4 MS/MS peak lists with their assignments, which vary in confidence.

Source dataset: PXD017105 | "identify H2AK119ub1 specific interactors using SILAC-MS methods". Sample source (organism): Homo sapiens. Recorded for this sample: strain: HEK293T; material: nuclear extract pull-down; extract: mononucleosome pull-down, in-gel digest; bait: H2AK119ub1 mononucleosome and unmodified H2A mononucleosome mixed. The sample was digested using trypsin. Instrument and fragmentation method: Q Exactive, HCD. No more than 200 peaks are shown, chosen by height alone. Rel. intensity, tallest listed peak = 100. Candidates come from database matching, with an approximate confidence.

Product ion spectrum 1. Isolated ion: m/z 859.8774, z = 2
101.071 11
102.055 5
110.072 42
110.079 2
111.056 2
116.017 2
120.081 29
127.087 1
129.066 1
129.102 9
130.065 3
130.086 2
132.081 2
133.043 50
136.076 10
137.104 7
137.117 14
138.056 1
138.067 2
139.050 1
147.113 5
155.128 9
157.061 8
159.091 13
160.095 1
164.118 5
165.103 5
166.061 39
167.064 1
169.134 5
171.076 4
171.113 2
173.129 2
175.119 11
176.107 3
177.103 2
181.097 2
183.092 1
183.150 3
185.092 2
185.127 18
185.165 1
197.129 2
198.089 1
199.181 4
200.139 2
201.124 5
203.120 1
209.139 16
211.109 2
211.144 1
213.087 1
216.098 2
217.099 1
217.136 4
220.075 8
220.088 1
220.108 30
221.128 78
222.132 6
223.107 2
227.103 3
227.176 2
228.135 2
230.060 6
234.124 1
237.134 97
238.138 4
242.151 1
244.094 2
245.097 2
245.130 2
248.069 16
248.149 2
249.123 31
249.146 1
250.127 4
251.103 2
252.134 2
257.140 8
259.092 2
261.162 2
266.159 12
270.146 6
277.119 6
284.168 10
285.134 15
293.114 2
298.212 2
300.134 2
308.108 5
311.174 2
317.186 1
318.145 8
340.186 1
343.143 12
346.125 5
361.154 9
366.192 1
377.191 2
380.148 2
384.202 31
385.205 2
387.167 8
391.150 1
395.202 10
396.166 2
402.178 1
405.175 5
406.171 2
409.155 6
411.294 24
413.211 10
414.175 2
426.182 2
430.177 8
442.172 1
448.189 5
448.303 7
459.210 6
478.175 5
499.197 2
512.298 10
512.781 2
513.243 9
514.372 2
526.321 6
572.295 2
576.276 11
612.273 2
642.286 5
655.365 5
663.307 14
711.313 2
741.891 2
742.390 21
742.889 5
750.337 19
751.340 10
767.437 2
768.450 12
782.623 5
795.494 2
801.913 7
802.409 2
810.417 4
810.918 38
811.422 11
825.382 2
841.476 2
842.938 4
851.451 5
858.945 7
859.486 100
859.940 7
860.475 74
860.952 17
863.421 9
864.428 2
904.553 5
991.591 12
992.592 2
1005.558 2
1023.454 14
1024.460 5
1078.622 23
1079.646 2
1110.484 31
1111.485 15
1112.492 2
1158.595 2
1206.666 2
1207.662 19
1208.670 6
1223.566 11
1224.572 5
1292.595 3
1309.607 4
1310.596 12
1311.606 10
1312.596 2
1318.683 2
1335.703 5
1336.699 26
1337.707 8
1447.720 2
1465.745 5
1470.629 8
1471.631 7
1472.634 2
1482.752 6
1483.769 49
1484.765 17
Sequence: TFC(+57.02)SLSC(+57.02)LSSYEEK(+8.01)
Confidence: confident
Bonds covered: 12 of 13 | Protein match: Zinc finger MYM-type protein 1 (ZMYM1, Q5SVZ6) | Location: 161-174 | Observed mass: 1717.740 Da
Labelled peaks:
ion	m/z
y1	155.128
y2	284.168
y3	413.211
y4	576.276
y5	663.307
y6	750.337
y7	863.421
y8	1023.454
y9	1110.484
y10	1223.566
y11	1310.596
y12	1470.629
b2	249.123
b3	409.155
y1-H2O	137.117
y2-H2O	266.159
y3-H2O	395.202
y11-H2O	1292.595
b4-H2O	478.175
a2	221.128
internal-C(+57.02)SL-H2O	343.143
internal-C(+57.02)SL	361.154
internal-C(+57.02)SLS	448.189
E immonium	102.055
F immonium	120.081
C(cam) immonium	133.043
Y immonium	136.076
a2 iso1	222.132
b2 iso1	250.127
y6 iso1	751.340
y7 iso1	864.428
y8 iso1	1024.460
y9 iso1	1111.485
y9 iso2	1112.492
y10 iso1	1224.572
y11 iso1	1311.606
y12 iso1	1471.631
y12 iso2	1472.634

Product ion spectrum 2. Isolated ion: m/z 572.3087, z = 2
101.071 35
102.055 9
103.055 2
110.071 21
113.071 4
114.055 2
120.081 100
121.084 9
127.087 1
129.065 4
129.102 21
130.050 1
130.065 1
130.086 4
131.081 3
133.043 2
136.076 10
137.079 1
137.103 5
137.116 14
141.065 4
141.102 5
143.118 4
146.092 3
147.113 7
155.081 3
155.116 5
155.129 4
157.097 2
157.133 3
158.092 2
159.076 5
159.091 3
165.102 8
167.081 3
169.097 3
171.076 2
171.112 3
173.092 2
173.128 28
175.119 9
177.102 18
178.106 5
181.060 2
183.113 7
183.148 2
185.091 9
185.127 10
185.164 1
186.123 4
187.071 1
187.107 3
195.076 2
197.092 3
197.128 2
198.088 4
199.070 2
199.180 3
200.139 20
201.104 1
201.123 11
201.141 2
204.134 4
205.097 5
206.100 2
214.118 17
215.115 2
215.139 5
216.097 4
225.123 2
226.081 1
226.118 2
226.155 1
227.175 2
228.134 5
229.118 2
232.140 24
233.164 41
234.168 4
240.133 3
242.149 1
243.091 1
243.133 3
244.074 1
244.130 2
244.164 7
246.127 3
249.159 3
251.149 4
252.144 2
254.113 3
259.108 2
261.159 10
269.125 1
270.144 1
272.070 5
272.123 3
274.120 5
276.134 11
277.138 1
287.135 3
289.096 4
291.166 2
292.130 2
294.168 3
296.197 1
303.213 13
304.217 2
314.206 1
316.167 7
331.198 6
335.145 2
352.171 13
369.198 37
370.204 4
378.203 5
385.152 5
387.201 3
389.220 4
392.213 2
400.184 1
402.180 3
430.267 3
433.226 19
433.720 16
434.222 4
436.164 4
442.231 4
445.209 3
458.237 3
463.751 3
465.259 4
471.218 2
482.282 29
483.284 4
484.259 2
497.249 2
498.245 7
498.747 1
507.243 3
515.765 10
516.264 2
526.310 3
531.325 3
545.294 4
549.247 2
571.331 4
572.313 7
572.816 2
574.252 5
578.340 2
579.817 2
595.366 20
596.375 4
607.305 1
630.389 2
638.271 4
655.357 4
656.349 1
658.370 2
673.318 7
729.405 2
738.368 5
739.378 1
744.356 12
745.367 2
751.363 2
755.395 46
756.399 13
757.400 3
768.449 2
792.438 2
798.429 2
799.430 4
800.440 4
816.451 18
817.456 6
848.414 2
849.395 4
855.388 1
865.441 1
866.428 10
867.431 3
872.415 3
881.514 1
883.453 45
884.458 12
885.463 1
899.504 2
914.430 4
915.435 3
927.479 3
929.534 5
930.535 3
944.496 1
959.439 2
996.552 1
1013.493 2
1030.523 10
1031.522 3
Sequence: LFQC(+57.02)LLH(+57.02)R
Confidence: leaning
Observed mass: 1142.603 Da
Labelled peaks:
ion	m/z
y1	175.119
y2	369.198
y3	482.282
y4	595.366
y5	755.395
y5^2+	378.203
y6	883.453
y6^2+	442.231
y7	1030.523
y7^2+	515.765
b2	261.159
b3	389.220
b4	549.247
y1-NH3	158.092
y2-NH3	352.171
y3-NH3	465.259
y4-NH3	578.340
y5-NH3	738.368
y6-NH3	866.428
y6-NH3^2+	433.720
y7-NH3	1013.493
a2	233.164
internal-LL-CO	199.180
internal-LL	227.175
internal-C(+57.02)L-CO	246.127
internal-C(+57.02)L	274.120
internal-FQ	276.134
internal-QC(+57.02)	289.096
internal-QC(+57.02)L	402.180
internal-FQC(+57.02)	436.164
Q immonium	101.071
H immonium	110.071
F immonium	120.081
C(cam) immonium	133.043
F immonium iso1	121.084
a2 iso1	234.168
internal-FQ iso1	277.138
y2 iso1	370.204
y6-NH3^2+ iso1	434.222
y3 iso1	483.284
y7^2+ iso1	516.264
y5-NH3 iso1	739.378
y5 iso1	756.399
y5 iso2	757.400
y6-NH3 iso1	867.431
y6 iso1	884.458
y6 iso2	885.463
y7 iso1	1031.522

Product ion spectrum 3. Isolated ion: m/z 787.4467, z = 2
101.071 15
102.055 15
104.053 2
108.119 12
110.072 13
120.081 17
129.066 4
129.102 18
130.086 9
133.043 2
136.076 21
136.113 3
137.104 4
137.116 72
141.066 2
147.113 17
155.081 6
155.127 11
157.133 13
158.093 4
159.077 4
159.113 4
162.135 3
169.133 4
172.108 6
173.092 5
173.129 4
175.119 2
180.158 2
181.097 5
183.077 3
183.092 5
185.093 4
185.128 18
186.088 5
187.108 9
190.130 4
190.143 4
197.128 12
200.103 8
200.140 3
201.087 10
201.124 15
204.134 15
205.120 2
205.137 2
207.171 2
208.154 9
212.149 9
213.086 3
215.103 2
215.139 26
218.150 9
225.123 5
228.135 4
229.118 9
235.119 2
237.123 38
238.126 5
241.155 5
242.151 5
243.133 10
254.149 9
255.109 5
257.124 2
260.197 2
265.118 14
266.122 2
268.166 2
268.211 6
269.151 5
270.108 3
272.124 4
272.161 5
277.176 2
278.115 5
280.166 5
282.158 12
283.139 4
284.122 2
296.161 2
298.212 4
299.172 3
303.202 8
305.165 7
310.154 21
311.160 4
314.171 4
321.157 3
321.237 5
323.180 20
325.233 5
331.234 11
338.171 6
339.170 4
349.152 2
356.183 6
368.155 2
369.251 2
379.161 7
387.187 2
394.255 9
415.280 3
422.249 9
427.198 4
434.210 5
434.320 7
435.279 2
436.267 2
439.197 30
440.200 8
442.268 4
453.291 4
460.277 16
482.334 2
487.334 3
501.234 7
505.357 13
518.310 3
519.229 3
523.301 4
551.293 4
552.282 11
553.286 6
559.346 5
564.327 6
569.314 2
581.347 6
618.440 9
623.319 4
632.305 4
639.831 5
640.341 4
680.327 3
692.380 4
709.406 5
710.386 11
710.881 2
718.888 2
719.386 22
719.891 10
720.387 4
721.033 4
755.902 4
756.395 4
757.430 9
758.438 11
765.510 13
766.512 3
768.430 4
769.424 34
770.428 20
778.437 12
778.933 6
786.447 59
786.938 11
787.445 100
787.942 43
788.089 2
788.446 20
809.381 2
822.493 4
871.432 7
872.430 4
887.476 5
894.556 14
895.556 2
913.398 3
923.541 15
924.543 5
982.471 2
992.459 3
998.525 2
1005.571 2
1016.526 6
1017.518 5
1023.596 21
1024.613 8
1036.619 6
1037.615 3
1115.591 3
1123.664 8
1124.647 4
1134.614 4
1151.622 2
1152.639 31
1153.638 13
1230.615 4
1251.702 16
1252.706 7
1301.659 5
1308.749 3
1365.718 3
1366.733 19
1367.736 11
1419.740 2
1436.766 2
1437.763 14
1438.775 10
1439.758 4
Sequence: K(+8.01)ADVEEEFLALR(+10.01)K(+8.01)
Confidence: confident
Bonds covered: 12 of 12 | Protein match: Proliferation marker protein Ki-67 (MKI67, P46013) | Observed mass: 1572.879 Da
Labelled peaks:
ion	m/z
y1	155.127
y2	321.237
y3	434.320
y4	505.357
y5	618.440
y6	765.510
y7	894.556
y8	1023.596
y9	1152.639
y10	1251.702
y11	1366.733
y12	1437.763
y12^2+	719.386
b2	208.154
b3	323.180
b4	422.249
b5	551.293
b6	680.327
b7	809.381
b12^2+	710.386
y1-H2O	137.116
b2-H2O	190.143
a2	180.158
a4	394.255
a5	523.301
parent-H2O^2+	778.437
parent^2+	787.445
internal-LAL	298.212
E immonium	102.055
F immonium	120.081
y12^2+ iso1	719.891
y12^2+ iso2	720.387
y6 iso1	766.512
parent-H2O^2+ iso1	778.933
parent^2+ iso1	787.942
parent^2+ iso2	788.446
y7 iso1	895.556
y9 iso1	1153.638
y10 iso1	1252.706
y11 iso1	1367.736
y12 iso1	1438.775

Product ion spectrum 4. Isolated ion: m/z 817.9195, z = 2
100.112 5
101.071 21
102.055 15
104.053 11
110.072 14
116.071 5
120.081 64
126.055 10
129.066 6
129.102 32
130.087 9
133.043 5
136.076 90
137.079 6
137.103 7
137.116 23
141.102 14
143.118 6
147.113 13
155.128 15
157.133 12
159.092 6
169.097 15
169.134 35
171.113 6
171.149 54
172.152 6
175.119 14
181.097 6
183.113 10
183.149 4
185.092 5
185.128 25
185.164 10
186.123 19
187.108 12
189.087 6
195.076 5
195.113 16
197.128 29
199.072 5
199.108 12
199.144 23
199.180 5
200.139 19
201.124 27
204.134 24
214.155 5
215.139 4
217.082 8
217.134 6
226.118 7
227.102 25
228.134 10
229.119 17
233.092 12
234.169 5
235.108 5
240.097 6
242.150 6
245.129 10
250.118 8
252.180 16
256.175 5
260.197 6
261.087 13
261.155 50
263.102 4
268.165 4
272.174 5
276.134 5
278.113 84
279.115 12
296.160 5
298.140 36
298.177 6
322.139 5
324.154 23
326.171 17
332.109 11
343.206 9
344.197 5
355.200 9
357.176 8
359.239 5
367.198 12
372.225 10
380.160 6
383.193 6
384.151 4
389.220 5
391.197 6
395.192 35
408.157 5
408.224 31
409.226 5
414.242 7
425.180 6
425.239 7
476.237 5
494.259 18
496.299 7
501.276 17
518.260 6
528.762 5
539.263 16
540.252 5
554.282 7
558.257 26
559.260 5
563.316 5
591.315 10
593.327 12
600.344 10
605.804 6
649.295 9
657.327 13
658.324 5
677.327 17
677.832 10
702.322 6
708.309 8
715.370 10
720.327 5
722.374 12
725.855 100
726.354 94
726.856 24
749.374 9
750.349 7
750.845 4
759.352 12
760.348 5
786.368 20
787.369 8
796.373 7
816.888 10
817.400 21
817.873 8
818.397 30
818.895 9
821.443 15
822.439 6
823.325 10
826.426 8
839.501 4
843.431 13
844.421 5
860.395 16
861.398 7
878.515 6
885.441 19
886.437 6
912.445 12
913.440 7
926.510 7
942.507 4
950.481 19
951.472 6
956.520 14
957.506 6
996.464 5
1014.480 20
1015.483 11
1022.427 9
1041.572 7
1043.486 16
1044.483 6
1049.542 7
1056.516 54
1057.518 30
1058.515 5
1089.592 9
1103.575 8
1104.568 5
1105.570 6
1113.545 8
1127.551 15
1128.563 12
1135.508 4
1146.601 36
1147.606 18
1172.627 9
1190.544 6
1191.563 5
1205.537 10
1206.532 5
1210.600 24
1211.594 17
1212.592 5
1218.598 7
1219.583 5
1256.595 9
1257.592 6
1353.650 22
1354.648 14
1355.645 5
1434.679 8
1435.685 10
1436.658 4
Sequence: IAPPEAPVTGYMFGK(+57.02)
Confidence: tentative
Alternatives: IAPPEAPVTGYM(+57.02)FGK (doubtful)
Same sequence; the site is what is uncertain.
Observed mass: 1633.824 Da
Labelled peaks for the first candidate:
ion	m/z
y1	204.134
y2	261.155
y3	408.224
y4	539.263
y5	702.322
y6	759.352
y7	860.395
y9	1056.516
y9^2+	528.762
y10	1127.551
y11	1256.595
y12	1353.650
y12^2+	677.327
y13^2+	725.855
b2	185.128
y1-H2O	186.123
y1-NH3	187.108
y3-NH3	391.197
a2	157.133
internal-APV	268.165
internal-PEA	298.140
internal-PVT	298.177
internal-TGY	322.139
internal-PPE	324.154
internal-PVTG	355.200
internal-APPE	395.192
internal-PEAPV	494.259
internal-PVTGY	518.260
internal-PPEAPV	591.315
internal-PVTGYM	649.295
E immonium	102.055
M immonium	104.053
F immonium	120.081
Y immonium	136.076
Y immonium iso1	137.079
y3 iso1	409.226
y12^2+ iso1	677.832
y13^2+ iso1	726.354
y13^2+ iso2	726.856
y7 iso1	861.398
y9 iso1	1057.518
y9 iso2	1058.515
y10 iso1	1128.563
y11 iso1	1257.592
y12 iso1	1354.648
y12 iso2	1355.645